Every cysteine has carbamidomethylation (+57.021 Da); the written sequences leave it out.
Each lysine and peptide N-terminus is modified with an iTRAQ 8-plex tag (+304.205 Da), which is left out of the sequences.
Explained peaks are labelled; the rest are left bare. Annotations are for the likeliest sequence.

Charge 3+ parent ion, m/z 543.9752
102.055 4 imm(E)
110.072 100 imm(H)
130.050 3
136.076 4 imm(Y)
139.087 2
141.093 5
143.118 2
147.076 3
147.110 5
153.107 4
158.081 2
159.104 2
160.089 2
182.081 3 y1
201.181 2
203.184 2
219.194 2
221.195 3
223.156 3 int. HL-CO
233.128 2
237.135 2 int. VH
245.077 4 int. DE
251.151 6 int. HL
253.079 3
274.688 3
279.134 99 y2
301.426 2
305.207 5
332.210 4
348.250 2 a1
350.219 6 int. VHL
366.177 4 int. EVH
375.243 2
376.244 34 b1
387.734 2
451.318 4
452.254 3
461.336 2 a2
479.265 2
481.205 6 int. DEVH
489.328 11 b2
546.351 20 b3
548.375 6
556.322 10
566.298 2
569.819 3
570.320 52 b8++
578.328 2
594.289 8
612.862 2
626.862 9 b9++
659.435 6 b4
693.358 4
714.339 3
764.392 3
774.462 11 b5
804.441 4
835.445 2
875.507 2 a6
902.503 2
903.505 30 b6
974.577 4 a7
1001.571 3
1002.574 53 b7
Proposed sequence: ALGLDEVHLVPY
Reliability: 99%
Next best: n/a
Molecular formula: C69[13C]7H120N17[15N]O21
Calculated monoisotopic mass: 1628.9081 Da
Error: -2.6 ppm
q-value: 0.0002
From protein: Aminopeptidase NAALADL1 (C7M84_003070, A0A423TP75)
Location: 83-94
Protein's organism: Penaeus vannamei
Precursor neutral mass: 1628.904 Da
Specificity: one end was not made by the enzyme
Order not shown by the fragments: none

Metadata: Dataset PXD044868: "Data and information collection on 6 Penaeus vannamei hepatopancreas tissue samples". Source organism: Penaeus vannamei. Experimental condition: material: hepatopancreas; treatment: white spot syndrome virus infection; time: 12 h post infection. Enzyme used for proteolysis: trypsin. The measurements were made on Q Exactive HF.